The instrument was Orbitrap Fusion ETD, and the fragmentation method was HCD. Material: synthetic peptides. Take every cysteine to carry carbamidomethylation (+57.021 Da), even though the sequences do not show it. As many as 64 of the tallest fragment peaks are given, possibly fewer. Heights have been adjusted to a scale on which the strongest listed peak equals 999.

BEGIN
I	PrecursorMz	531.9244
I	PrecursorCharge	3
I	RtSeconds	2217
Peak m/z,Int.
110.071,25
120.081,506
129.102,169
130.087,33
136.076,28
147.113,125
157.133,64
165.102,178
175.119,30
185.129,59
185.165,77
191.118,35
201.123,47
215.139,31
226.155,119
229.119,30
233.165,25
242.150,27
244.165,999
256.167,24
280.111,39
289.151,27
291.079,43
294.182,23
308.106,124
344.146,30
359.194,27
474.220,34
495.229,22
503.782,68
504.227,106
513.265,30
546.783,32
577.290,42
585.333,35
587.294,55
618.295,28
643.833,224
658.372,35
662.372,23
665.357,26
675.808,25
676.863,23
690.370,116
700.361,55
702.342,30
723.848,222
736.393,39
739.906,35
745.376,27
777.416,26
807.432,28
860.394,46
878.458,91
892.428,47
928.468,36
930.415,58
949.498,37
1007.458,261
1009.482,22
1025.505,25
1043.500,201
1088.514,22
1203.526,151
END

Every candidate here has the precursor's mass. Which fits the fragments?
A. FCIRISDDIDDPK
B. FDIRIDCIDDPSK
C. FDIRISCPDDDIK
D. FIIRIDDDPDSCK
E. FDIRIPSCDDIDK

Answer A: FCIRISDDIDDPK.

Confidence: very strong
Annotation:
ion	m/z
imm(F)	120.081
y1-H2O	129.102
y1-NH3	130.087
y1	147.113
internal IS	201.123
y2-H2O	226.155
internal DI	229.119
y2	244.165
a2	280.111
b4++	289.151
b2	308.106
internal DDI	344.146
y3	359.194
y4	474.220
b8-H2O++	495.229
b8++	504.227
b4	577.290
y5	587.294
b10++	618.295
y11++	643.833
a5	662.372
b11++	675.808
b5	690.370
y6	702.342
y12++	723.848
b6	777.416
b7	892.428
b8	1007.458